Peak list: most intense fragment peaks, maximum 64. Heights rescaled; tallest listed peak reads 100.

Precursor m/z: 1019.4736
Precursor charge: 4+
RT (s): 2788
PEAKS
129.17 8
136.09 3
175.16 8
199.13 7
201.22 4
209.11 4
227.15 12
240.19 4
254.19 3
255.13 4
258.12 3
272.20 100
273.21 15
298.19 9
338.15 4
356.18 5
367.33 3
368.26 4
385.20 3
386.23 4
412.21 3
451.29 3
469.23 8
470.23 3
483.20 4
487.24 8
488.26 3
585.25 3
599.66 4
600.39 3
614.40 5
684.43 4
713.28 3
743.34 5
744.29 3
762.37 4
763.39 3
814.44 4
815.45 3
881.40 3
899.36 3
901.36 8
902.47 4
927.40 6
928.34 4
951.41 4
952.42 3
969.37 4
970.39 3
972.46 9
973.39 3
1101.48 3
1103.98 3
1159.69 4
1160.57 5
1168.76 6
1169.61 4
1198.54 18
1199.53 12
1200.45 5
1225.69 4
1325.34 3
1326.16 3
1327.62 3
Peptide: EQKTPEGQAPEEIIM[Oxidation]DQHEEIEAVEPEASAEQVDPR
Match probability: 0.99
Mods: oxidation on M15 | Elemental formula: C170H268N46O68S | Error: +0.1 ppm | Share of listed intensity explained: 59% | Backbone bonds with an ion: 17 of 35 | Source protein: Protein GrpE (grpE, Q7ABI1) | Protein positions: 5-40 | Order not shown by the fragments: E1-Q2, P5-E6, G7-A9, P10-E19, I21-V24, Q32-D34
Interpreted peaks:
175.16  y1+
254.19  y2-H2O+
255.13  y2-NH3+
258.12  b2+
272.20  y2+
368.26  b3-H2O+
386.23  b3+
451.29  y8++
487.24  b4+
488.26  b4+ iso1
614.40  y5+
713.28  b6+
743.34  y6+
814.44  y7+
881.40  b8-NH3+
901.36  y8+
902.47  y8+ iso1
951.41  b9-H2O+
969.37  b9+
970.39  b9+ iso1
972.46  y9+
973.39  y9+ iso1
1101.48  y10+
1103.98  b19++
1168.76  b20++
1198.54  y11+
1199.53  y11+ iso1
1327.62  y12+

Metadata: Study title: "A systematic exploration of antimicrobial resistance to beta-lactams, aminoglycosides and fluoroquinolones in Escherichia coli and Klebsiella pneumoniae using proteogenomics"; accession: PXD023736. The material is from Escherichia coli. Recorded for this sample: material: cell pellet; medium: Mueller-Hinton II broth; time: overnight culture. Digestion protease: trypsin. Recorded with HCD fragmentation (instrument: Orbitrap Fusion Lumos). Fragment masses are of low resolution, good to about 0.5 m/z.